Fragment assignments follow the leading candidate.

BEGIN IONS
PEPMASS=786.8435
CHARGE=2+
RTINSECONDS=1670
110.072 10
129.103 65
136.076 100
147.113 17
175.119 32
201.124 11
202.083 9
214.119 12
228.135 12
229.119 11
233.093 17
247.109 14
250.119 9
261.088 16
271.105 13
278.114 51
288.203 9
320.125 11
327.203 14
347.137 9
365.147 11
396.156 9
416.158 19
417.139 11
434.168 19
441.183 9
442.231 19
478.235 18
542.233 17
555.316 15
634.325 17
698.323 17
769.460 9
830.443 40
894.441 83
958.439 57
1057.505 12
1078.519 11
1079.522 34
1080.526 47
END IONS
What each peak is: y1 at 147.113 | y3 at 441.183 | y4 at 542.233 | y6 at 698.323 | y8 at 958.439 | b2 at 278.114 | b3 at 365.147 | y1-H2O at 129.103 | y4-CH4SO at 478.235 | y6-CH4SO at 634.325 | y8-CH4SO at 894.441 | y9-CH4SO at 1057.505 | b2-NH3 at 261.088 | b3-H2O at 347.137 | b4-H2O at 434.168 | a2 at 250.119 | imm. Y at 136.076
Ranked matches:
1) YNSSYPYGVTM[Oxidation]M[Oxidation]K: very high
Mods: oxidation on M11 and oxidation on M12; Chemical formula: C69H101N15O23S2; Precursor mass error: +5.6 ppm; Bond coverage: 7 of 12; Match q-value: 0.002; Residues the ladder does not order: Y1-N2, S4-Y5, P6-Y7, G8-V9

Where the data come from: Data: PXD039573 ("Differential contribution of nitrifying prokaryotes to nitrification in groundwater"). Sample details: material: groundwater filter biomass (0.2 µm); setting: karstic carbonate rock aquifer groundwater; extract: phenol-chloroform protein extract, in-gel tryptic digest. The digesting enzyme was trypsin. For these measurements the instrument was Q Exactive HF and fragmentation was done by HCD.